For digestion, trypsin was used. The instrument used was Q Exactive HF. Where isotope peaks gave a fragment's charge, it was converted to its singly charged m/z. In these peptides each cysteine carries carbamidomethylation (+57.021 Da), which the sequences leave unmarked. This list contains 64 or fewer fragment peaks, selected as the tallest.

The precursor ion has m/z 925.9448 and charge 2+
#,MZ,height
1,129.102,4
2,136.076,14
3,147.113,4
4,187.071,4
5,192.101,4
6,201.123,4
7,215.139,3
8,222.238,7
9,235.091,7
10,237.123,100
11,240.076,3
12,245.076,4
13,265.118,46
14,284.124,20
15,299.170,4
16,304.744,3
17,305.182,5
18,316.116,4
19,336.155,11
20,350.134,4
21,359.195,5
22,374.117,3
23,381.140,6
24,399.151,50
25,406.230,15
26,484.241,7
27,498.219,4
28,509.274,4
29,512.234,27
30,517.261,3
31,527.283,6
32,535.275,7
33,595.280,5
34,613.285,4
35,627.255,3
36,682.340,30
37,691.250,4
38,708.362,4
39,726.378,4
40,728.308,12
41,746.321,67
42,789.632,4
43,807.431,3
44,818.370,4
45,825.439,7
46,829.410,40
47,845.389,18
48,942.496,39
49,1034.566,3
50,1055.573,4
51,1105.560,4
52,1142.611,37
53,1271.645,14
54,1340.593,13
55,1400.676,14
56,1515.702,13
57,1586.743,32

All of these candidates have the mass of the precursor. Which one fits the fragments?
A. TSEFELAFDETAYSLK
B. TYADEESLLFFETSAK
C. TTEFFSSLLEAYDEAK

The answer is B. Number of matched b and y ions: 1 for A, 15 for B and 1 for C.

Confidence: 0.90
Ion assignments:
129.102,y1-H2O
136.076,imm Y
147.113,y1
187.071,int. AD
201.123,y2-NH3
237.123,a2
245.076,int. DE
265.118,b2
305.182,y3
316.116,int. ADE
336.155,b3
350.134,int. YAD
374.117,int. DEE
406.230,y4
517.261,y5-H2O
535.275,y5
682.340,y6
691.250,b6-H2O
829.410,y7
942.496,y8
1055.573,y9
1142.611,y10
1271.645,y11
1400.676,y12
1515.702,y13
1586.743,y14